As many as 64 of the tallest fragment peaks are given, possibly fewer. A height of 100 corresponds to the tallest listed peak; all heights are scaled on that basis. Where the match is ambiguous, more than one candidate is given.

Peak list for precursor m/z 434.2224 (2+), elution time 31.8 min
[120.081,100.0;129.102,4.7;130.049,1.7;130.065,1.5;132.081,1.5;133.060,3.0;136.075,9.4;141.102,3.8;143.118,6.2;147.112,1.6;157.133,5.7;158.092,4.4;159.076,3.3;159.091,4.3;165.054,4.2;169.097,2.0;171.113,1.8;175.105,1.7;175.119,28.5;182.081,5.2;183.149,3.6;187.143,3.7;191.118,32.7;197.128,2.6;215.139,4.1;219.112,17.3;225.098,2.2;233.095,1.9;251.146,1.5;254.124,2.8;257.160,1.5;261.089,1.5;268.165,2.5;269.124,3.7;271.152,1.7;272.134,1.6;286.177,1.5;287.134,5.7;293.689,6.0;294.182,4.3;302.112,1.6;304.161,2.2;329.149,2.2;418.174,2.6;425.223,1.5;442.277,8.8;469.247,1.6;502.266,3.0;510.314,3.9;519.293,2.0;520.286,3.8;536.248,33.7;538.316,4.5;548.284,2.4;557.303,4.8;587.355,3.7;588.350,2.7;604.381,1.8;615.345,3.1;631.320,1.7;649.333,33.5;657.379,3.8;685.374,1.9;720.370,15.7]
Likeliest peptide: FAITMER (0.99)
Modifications: none | Elemental formula: C38H62N10O11S | Calculated mass: 866.4320 Da | Mass error: -2.0 ppm | Intensity explained: 67% | Bond coverage: 5 of 6 | From protein: Succinate--CoA ligase [ADP-forming] subunit beta, mitochondrial (Sucla2, Q9Z2I9) | Position in protein: 169-175 | Species: Mus musculus | Stretches of unproven order: T4-M5
Explained peaks:
- imm. F, 120.081
- y4+, 536.248
- y5+, 649.333
- a2+, 191.118
- y1+, 175.119
- b2+, 219.112
- y6+, 720.370
- y2-NH3+, 287.134
- y1-NH3+, 158.092
- internal-IT, 215.139
- internal-IT-CO, 187.143
- internal-IT-H2O, 197.128
- y3-NH3+, 418.174
- internal-AIT-H2O, 268.165
- y2+, 304.161
- internal-TM, 233.095
- y5-H2O+, 631.320
- internal-AIT, 286.177
- internal-ME, 261.089

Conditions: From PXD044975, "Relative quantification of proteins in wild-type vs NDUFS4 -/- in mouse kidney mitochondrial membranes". Source organism: Mus musculus. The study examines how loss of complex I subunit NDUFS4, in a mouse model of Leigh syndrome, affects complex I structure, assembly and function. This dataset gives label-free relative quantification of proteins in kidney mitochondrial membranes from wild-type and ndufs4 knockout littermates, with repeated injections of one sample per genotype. Sample conditions: material: kidney mitochondrial membranes; genotype: Ndufs4 knockout (-/-); health: Leigh syndrome model; time: age 4-5 weeks. Enzyme: trypsin. Precursors were fragmented using HCD; instrument: Q Exactive HF.